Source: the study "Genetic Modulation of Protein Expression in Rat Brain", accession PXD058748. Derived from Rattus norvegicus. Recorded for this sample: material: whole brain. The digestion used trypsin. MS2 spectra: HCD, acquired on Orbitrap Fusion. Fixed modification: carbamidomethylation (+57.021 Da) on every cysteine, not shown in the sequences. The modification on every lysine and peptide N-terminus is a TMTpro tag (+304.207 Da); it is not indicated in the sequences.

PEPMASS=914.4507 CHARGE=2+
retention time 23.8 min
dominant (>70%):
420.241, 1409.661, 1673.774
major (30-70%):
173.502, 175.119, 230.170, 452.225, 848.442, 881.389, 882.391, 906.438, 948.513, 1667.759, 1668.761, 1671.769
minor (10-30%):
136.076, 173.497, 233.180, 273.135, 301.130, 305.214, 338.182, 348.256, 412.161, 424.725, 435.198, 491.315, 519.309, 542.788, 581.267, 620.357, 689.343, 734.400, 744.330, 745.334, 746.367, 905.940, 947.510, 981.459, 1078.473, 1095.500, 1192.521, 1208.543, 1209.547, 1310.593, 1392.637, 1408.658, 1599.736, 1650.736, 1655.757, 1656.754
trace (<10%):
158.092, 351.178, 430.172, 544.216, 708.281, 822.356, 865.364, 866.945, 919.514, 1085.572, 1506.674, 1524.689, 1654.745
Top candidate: DVTNNVHYENYR
Estimated confidence: confident, 99%
Monoisotopic mass: 1826.8872 Da
Bond coverage: 11 of 11
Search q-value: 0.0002
Stretches of unproven order: none
Peak annotations:
136.076  Imm-Y
158.092  y1-NH3
175.119  y1
305.214  whole tag
338.182  y2
351.178  internal NVH
412.161  internal HYE-H2O
420.241  b1
430.172  internal HYE
435.198  y3-NH3
452.225  y3
491.315  a2
519.309  b2
542.788  b7++
544.216  internal HYEN
581.267  y4
620.357  b3
734.400  b4
744.330  y5
848.442  b5
881.389  y6
882.391  y6 isotope
905.940  parent-NH3++
919.514  a6
947.510  b6
1208.543  y9
1408.658  y11